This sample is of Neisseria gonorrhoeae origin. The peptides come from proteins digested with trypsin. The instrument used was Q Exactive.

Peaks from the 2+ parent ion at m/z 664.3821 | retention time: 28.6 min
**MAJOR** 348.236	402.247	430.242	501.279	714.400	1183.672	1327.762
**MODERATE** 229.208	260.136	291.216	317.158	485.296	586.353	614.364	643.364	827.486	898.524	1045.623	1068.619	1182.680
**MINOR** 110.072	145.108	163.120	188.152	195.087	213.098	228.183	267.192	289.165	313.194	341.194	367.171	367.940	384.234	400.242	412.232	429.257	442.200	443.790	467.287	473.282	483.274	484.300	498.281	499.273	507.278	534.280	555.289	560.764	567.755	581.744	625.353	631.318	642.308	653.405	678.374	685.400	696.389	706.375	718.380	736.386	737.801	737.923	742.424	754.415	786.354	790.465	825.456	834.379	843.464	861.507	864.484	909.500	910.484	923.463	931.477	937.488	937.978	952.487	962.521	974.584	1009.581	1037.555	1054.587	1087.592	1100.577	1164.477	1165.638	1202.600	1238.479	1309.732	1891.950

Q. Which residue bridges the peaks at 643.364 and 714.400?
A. Gap of 71.036 observed, consistent with residue mass 71.037 for alanine (A).

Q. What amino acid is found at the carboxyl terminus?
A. K, lysine.

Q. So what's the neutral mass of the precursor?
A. The calculation (m/z − 1.00728) × 2 returns 1326.750 Da.

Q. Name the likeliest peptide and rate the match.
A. [iTRAQ4plex]-DGIAIAGTHGK[iTRAQ4plex] - confident

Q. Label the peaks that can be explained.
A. precursor = 1327.76, b4 = 501.28, y6 = 714.40, y2 = 348.24, b3 = 430.24, a3 = 402.25, y3 = 485.30, y8 = 898.52, y5 = 643.36, y7 = 827.49, b2 = 317.16, b5 = 614.36, y1 = 291.22, b1 = 260.14, y10 = 1068.62, tag ion = 145.11, b6 = 685.40, H immonium = 110.07, a4 = 473.28, y6-H2O = 696.39, b8-H2O = 825.46, b7 = 742.42, b8 = 843.46, y3-H2O = 467.29, b9-H2O = 962.52, y5-H2O = 625.35, b10 = 1037.56, int. HG = 195.09, b3-H2O = 412.23, a2 = 289.17, int. AGTH = 367.17

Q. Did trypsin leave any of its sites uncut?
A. None present.

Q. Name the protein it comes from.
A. UDP-N-acetylmuramate--L-alanine ligase (murC, Q5F6L9), residues 107 to 117.